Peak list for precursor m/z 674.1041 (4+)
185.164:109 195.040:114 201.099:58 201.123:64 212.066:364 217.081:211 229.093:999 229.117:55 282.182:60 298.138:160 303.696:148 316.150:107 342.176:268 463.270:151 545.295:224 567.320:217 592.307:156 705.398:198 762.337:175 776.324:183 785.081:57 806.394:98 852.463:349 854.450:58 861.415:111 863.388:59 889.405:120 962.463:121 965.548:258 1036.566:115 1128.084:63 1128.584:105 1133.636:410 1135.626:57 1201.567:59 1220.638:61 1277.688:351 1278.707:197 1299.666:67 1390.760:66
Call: no confident match

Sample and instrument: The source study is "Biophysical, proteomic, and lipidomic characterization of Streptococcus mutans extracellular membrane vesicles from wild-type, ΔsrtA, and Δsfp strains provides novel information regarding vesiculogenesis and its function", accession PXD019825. Species sampled: Streptococcus mutans serotype C. Sample details: material: cytoplasmic membrane; medium: Terleckyj defined medium; genotype: srtA deletion. The protein sample was treated with trypsin for digestion. Instrument of acquisition: Q Exactive HF.